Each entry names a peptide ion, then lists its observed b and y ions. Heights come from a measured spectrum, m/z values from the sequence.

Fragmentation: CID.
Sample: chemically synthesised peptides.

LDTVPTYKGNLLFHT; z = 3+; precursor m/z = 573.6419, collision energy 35
229.118   3 (b2)
257.124   1 (y2)
259.142   1 (y4 2+)
330.166   6 (b3)
401.216   4 (y7 2+)
404.193   2 (y3)
429.234   6 (b4)
465.264   4 (y8 2+)
488.261   4 (b9 2+)
517.277   11 (y4)
526.287   2 (b5)
545.282   27 (b10 2+)
597.319   1 (y10 2+)
601.824   1 (b11 2+)
627.335   1 (b6)
630.361   1 (y5)
645.846   100 (y11 2+)
658.366   1 (b12 2+)
695.380   7 (y12 2+)
744.404   1 (y6)
745.904   30 (y13 2+)
790.398   1 (b7)
800.430   2 (b14 2+)
801.425   3 (y7)
803.417   8 (y14 2+)
918.493   1 (b8)
929.520   1 (y8)
975.515   1 (b9)

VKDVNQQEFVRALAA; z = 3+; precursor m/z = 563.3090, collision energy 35
161.092   2 (y2)
172.102   1 (b3 2+)
228.171   2 (b2)
251.161   1 (y5 2+)
274.176   1 (y3)
300.695   1 (y6 2+)
342.687   2 (b6 2+)
343.198   2 (b3)
345.213   1 (y4)
374.229   3 (y7 2+)
406.717   3 (b7 2+)
438.751   1 (y8 2+)
442.266   3 (b4)
471.238   14 (b8 2+)
501.314   12 (y5)
502.780   3 (y9 2+)
544.772   12 (b9 2+)
556.309   1 (b5)
566.809   1 (y10 2+)
594.306   5 (b10 2+)
600.383   11 (y6)
623.831   3 (y11 2+)
672.357   8 (b11 2+)
673.365   1 (y12 2+)
684.367   2 (b6)
707.875   23 (b12 2+)
730.878   5 (y13 2+)
747.451   15 (y7)
764.418   100 (b13 2+)
794.926   2 (y14 2+)
799.936   74 (b14 2+)
812.426   1 (b7)
876.494   5 (y8)
941.469   2 (b8)
1004.552   1 (y9)
1088.537   1 (b9)
1187.605   1 (b10)
1343.707   1 (b11)

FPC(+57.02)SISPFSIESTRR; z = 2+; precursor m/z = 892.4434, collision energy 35
331.220   2 (y2)
405.159   17 (b3)
432.268   4 (y3)
492.191   10 (b4)
498.267   7 (y8 2+)
519.300   29 (y4)
590.309   18 (y10 2+)
605.275   5 (b5)
648.342   16 (y5)
690.367   51 (y12 2+)
692.307   22 (b6)
761.426   25 (y6)
770.383   100 (y13 2+)
789.360   12 (b7)
805.388   14 (b14 2+)
818.909   44 (y14 2+)
848.458   56 (y7)
936.428   16 (b8)
995.527   7 (y8)
1023.460   8 (b9)
1092.580   22 (y9)
1136.544   10 (b10)
1179.612   21 (y10)
1265.587   17 (b11)
1292.696   3 (y11)
1352.619   17 (b12)
1379.728   4 (y12)
1539.758   1 (y13)
1609.768   33 (b14)

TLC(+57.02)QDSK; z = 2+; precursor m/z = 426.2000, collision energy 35
147.113   1 (y1)
215.139   33 (b2)
234.145   17 (y2)
319.134   6 (y5 2+)
375.170   1 (b3)
477.230   6 (y4)
503.228   3 (b4)
618.255   17 (b5)
637.261   100 (y5)
705.287   3 (b6)